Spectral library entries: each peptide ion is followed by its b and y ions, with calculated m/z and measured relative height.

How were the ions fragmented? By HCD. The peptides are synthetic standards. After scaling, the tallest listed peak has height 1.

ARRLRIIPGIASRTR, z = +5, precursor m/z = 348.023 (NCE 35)
- '175.119','0.340' y1
- '192.627','0.090' b3(2+)
- '216.638','0.030' y3(2+)
- '218.482','0.530' b5(3+)
- '228.146','0.020' b2
- '249.169','0.020' b4(2+)
- '256.177','0.290' b6(3+)
- '260.154','0.100' y4(2+)
- '276.167','0.200' y2
- '286.503','0.110' y8(3+)
- '293.871','0.150' b7(3+)
- '295.672','0.790' y5(2+)
- '326.222','0.150' b8(3+)
- '327.220','0.410' b5(2+)
- '345.230','0.300' b9(3+)
- '352.214','0.290' y6(2+)
- '380.725','1.000' y7(2+)
- '382.924','0.020' b10(3+)
- '383.762','0.240' b6(2+)
- '429.251','0.790' y8(2+)
- '440.304','0.100' b7(2+)
- '451.621','0.030' y12(3+)
- '485.793','0.020' y9(2+)
- '488.830','0.020' b8(2+)
- '497.331','0.030' b4
- '517.341','0.320' b9(2+)
- '519.300','0.030' y4
- '542.335','0.010' y10(2+)
- '573.883','0.030' b10(2+)
- '590.337','0.060' y5
- '620.386','0.010' y11(2+)
- '760.442','0.020' y7

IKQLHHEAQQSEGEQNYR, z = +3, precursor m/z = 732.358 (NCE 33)
- '175.119','0.130' y1
- '242.186','0.190' b2
- '338.182','0.050' y2
- '370.245','0.200' b3
- '443.748','0.100' b7(2+)
- '452.225','0.120' y3
- '479.267','0.190' b8(2+)
- '543.296','0.280' b9(2+)
- '580.284','0.290' y4
- '607.325','0.400' b10(2+)
- '620.388','0.220' b5
- '650.841','0.160' b11(2+)
- '709.326','0.130' y5
- '715.363','0.190' b12(2+)
- '757.447','0.070' b6
- '766.348','0.900' y6
- '788.343','0.390' y13(2+)
- '856.872','0.300' y14(2+)
- '886.489','0.130' b7
- '895.390','0.530' y7
- '913.414','0.200' y15(2+)
- '957.526','0.140' b8
- '977.444','0.250' y16(2+)
- '982.422','1.000' y8
- '1085.585','0.190' b9
- '1110.481','0.400' y9
- '1238.540','0.060' y10
- '1309.577','0.140' y11

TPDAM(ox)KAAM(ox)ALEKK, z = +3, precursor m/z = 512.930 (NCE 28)
- '147.113','0.316' y1
- '199.108','0.316' b2
- '275.208','0.368' y2
- '314.135','0.105' b3
- '366.173','0.053' b7(2+)
- '475.210','0.053' b9(2+)
- '510.728','0.105' b10(2+)
- '517.334','0.053' y4
- '567.270','0.053' b11(2+)
- '576.809','0.158' y10(2+)
- '588.372','0.105' y5
- '612.328','0.263' y11(2+)
- '631.791','0.158' b12(2+)
- '669.841','1.000' y12(2+)
- '695.839','0.053' b13(2+)
- '718.368','0.368' y13(2+)

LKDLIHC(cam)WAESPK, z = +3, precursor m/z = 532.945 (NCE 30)
- '147.113','0.122' y1
- '242.186','0.051' b2
- '244.166','0.184' y2
- '331.198','0.122' y3
- '357.213','0.031' b3
- '360.724','0.020' b6(2+)
- '439.197','0.082' y7(2+)
- '440.739','0.020' b7(2+)
- '460.240','0.020' y4
- '470.297','0.051' b4
- '507.727','0.306' y8(2+)
- '531.277','0.102' y5
- '533.779','0.020' b8(2+)
- '564.269','0.082' y9(2+)
- '583.381','0.020' b5
- '620.811','0.092' y10(2+)
- '677.335','0.061' b11(2+)
- '678.324','1.000' y11(2+)
- '717.357','0.122' y6
- '720.440','0.031' b6
- '742.372','0.490' y12(2+)
- '877.387','0.296' y7
- '1014.446','0.133' y8

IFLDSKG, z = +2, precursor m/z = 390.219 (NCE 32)
- '204.134','0.490' y2
- '261.160','0.370' b2
- '291.166','1.000' y3
- '406.193','0.560' y4
- '519.277','0.650' y5
- '666.346','0.410' y6

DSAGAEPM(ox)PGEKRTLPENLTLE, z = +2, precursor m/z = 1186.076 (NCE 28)
- '261.145','0.020' y2
- '331.125','0.050' b4
- '402.162','0.130' b5
- '531.205','0.210' b6
- '628.257','0.030' b7
- '775.293','0.150' b8
- '798.933','0.070' y14(2+)
- '815.415','0.220' y7
- '891.920','0.070' b17(2+)
- '920.977','1.000' y16(2+)
- '928.499','0.030' y8
- '948.941','0.070' b18(2+)
- '985.499','0.100' y17(2+)
- '1005.483','0.180' b19(2+)
- '1021.017','0.040' y18(2+)
- '1049.528','0.090' y19(2+)
- '1056.007','0.170' b20(2+)
- '1058.410','0.040' b11
- '1085.046','0.090' y20(2+)
- '1112.549','0.250' b21(2+)
- '1128.562','0.390' y21(2+)
- '1313.742','0.050' y11
- '1556.737','0.030' b15

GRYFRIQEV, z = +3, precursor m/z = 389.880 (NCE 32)
- '118.086','0.380' y1
- '214.130','0.090' b2
- '340.685','1.000' b5(2+)
- '377.193','0.060' b3
- '397.227','0.180' b6(2+)
- '461.256','0.510' b7(2+)
- '524.262','0.090' b4
- '525.778','0.120' b8(2+)

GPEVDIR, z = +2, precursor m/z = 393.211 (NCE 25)
- '155.081','0.460' b2
- '175.119','0.090' y1
- '284.124','0.290' b3
- '288.203','1.000' y2
- '364.701','0.480' y6(2+)
- '383.193','0.040' b4
- '403.230','0.330' y3
- '498.219','0.040' b5
- '502.298','0.500' y4
- '631.341','0.960' y5
- '728.394','0.010' y6

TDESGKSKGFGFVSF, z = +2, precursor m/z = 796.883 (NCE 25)
- '166.086','0.133' y1
- '217.082','0.667' b2
- '253.118','0.467' y2
- '346.124','0.333' b3
- '352.187','0.133' y3
- '433.157','0.133' b4
- '618.273','0.133' b6
- '621.293','0.267' b12(2+)
- '624.325','0.200' y12(2+)
- '670.828','1.000' b13(2+)
- '688.846','0.467' y13(2+)
- '714.344','0.600' b14(2+)
- '746.359','0.067' y14(2+)
- '760.366','0.067' y7
- '833.400','0.133' b8
- '975.493','0.133' y9
- '1037.490','0.133' b10
- '1160.610','0.067' y11
- '1241.580','0.133' b12
- '1247.642','0.067' y12
- '1340.648','0.133' b13

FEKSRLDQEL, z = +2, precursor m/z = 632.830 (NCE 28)
- '132.102','0.140' y1
- '261.145','0.050' y2
- '277.118','0.390' b2
- '389.203','0.080' y3
- '438.732','0.280' b7(2+)
- '492.245','0.030' b4
- '494.775','0.580' y8(2+)
- '502.762','0.300' b8(2+)
- '559.296','0.250' y9(2+)
- '567.283','1.000' b9(2+)
- '648.346','0.110' b5
- '761.430','0.090' b6
- '773.415','0.090' y6
- '860.447','0.640' y7
- '876.457','0.460' b7
- '988.542','0.760' y8
- '1004.516','0.230' b8
- '1117.585','0.120' y9
- '1133.559','0.150' b9

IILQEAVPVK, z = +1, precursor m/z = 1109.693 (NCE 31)
- '147.113','0.130' y1
- '227.175','0.090' b2
- '246.181','0.060' y2
- '343.234','0.990' y3
- '442.302','0.310' y4
- '468.318','0.220' b4
- '513.340','0.150' y5
- '597.361','0.460' b5
- '642.382','0.080' y6
- '668.398','1.000' b6
- '767.466','0.260' b7
- '864.519','0.020' b8

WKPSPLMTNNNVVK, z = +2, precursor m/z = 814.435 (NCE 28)
- '147.113','0.032' y1
- '246.181','0.032' y2
- '315.182','0.286' b2
- '565.305','0.222' y10(2+)
- '608.821','0.016' y11(2+)
- '657.348','0.381' y12(2+)
- '687.378','0.016' y6
- '721.395','0.111' y13(2+)
- '788.426','0.048' y7
- '919.467','0.048' y8
- '1032.551','0.016' y9
- '1129.603','0.175' y10
- '1216.635','0.048' y11
- '1313.688','1.000' y12
- '1382.688','0.016' b12
- '1481.757','0.016' b13

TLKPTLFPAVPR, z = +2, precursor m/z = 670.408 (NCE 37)
- '175.119','0.030' y1
- '215.139','0.040' b2
- '272.172','0.070' y2
- '371.240','0.010' y3
- '499.295','0.010' y9(2+)
- '539.330','0.170' y5
- '563.343','0.050' y10(2+)
- '686.398','0.110' y6
- '799.482','0.080' y7
- '900.530','0.100' y8
- '997.583','1.000' y9
- '1125.678','0.030' y10